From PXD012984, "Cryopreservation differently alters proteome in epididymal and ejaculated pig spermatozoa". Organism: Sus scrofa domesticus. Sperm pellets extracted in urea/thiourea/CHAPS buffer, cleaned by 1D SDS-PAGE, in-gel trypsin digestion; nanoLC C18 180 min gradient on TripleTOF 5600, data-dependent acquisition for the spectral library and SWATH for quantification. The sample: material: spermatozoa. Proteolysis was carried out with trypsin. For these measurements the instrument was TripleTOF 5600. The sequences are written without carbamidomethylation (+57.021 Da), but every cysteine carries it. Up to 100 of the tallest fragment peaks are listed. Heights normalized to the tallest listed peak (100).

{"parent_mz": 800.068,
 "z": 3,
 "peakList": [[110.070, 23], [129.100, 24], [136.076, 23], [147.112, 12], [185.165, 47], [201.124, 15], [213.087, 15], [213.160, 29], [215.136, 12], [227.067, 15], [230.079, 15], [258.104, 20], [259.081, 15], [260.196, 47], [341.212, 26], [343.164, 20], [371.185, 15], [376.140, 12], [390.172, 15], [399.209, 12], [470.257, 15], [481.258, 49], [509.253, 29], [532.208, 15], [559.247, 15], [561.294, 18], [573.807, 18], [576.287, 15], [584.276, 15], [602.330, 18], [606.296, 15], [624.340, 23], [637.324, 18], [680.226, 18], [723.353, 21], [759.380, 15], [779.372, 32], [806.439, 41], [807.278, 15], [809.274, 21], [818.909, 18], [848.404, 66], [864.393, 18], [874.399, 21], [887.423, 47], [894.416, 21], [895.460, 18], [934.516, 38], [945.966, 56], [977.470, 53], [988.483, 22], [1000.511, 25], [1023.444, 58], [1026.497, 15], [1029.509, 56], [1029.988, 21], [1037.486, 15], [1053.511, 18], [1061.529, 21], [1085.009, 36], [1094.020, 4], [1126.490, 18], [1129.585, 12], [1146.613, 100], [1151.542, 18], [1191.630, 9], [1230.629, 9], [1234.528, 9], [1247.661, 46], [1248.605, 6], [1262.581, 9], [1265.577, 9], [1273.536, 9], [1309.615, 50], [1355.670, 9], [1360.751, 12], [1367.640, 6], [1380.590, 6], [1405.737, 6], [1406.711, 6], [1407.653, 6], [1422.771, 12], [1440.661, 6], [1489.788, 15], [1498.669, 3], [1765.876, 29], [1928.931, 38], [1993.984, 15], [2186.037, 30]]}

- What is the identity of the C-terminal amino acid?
  That is lysine (K).

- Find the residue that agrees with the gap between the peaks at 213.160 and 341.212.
  The gap comes to 128.052. The residue that fits is glutamine (Q), residue mass 128.059.

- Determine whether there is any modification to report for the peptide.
  Yes. Modification list: oxidation on M7.

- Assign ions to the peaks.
  y1 +K at 147.112 | y2 +I at 260.196 | y7 at 806.439 | y10 +PDK at 1146.613 | y10^2 at 573.807 | y11 +T at 1247.661 | y11^2 at 624.340 | y12 +I at 1360.751 | y13 +E at 1489.788 | y14^2 +M(+15.99) at 818.909 | y15 +E at 1765.876 | y16 +Y at 1928.931 | y17^2 +E at 1029.509 | y18 +Q at 2186.037 | b2 +VL at 213.160 | b3 +Q at 341.212 | b4 +E at 470.257 | b9 at 1151.542 | y10-17 at 1129.585 | y11-17 at 1230.629 | y17-64 at 1993.984 | y18-17^2 at 1085.009 | a2 at 185.165 | int. LND at 343.164 | int. M(+15.99)EI at 390.172 | immonium Y at 136.076

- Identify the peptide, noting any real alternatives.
  1) VLQEYEM(+15.99)EITPDKGFLNDIK [confident]

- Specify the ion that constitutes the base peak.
  At m/z 1146.613 the ion is y10, which denotes the last 10 residues (PDKGFLNDIK), charge 1+.

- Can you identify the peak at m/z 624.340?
  The ion at m/z 624.340 is y11^2, corresponding to the last 11 residues (TPDKGFLNDIK), charge 2+.

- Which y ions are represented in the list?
  y1, y2, y7, y10, y11, y12, y13, y14, y15, y16, y17 and y18.